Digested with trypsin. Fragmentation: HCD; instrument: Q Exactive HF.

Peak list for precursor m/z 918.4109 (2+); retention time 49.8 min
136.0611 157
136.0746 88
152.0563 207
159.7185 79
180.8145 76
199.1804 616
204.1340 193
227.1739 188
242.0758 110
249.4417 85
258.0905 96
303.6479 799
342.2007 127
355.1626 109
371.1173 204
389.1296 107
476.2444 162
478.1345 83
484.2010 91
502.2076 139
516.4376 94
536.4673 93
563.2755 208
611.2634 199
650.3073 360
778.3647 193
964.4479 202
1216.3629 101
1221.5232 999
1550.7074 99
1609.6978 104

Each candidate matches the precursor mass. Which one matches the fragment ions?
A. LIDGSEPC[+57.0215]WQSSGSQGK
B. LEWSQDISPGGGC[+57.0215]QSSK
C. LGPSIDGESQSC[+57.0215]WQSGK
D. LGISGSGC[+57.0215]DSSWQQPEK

Candidate A. Totals of matched b and y ions: 10 for A, 0 for B, 1 for C and 0 for D.

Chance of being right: 99%
Marked peaks:
a2: 199.1804
y2: 204.1340
b2: 227.1739
internal-PC[+57.0215]: 258.0905
b3: 342.2007
internal-DGSE: 389.1296
y5: 476.2444
y6: 563.2755
y11++: 611.2634
y7: 650.3073
y8: 778.3647
y9: 964.4479
y11: 1221.5232